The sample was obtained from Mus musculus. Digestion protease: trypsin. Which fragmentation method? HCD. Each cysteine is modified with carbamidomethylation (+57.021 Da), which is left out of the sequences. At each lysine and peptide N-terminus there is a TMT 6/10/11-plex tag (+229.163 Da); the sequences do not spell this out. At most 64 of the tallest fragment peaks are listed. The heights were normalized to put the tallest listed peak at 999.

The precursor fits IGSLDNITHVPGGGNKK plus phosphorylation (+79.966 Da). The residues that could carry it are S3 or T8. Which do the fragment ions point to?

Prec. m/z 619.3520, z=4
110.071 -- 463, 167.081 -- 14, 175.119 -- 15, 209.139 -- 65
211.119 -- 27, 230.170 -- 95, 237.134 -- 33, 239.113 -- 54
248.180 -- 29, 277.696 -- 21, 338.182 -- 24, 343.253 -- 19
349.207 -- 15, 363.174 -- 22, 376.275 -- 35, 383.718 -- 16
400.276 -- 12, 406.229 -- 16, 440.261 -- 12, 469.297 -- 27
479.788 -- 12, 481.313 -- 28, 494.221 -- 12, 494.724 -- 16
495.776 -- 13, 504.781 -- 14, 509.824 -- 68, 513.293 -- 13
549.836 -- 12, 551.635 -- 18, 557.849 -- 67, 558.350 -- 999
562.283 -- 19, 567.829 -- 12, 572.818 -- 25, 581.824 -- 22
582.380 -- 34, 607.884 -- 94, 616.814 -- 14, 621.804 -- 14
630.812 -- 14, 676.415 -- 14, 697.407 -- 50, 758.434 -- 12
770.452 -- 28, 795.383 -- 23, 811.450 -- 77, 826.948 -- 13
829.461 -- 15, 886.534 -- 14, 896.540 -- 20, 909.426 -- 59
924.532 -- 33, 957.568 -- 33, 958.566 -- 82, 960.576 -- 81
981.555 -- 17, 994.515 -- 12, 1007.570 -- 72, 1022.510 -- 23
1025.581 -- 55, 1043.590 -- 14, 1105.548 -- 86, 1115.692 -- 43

Fits S3, not T8: b5 at 795.383, b6 at 909.426 and b7 at 1022.510. Assigned site S3: IGS[+79.9663]LDNITHVPGGGNKK.

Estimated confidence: almost certain
Peak identities:
* 110.071 = immonium H
* 209.139 = internal-HV-CO
* 211.119 = internal-TH-CO
* 230.170 = intact tag
* 237.134 = internal-HV
* 239.113 = internal-TH
* 338.182 = internal-THV
* 343.253 = b1
* 376.275 = y1
* 400.276 = b2
* 469.297 = b3-H3PO4
* 481.313 = y5++
* 509.824 = y6++
* 549.836 = y7-NH3++
* 558.350 = y7++
* 581.824 = b9-H3PO4++
* 582.380 = b4-H3PO4
* 607.884 = y8++
* 621.804 = b9-H2O++
* 630.812 = b9++
* 676.415 = y9++
* 697.407 = b5-H3PO4
* 795.383 = b5
* 811.450 = b6-H3PO4
* 909.426 = b6
* 924.532 = b7-H3PO4
* 994.515 = a7
* 1022.510 = b7
* 1025.581 = b8-H3PO4
* 1105.548 = b8-H2O
* 1115.692 = y7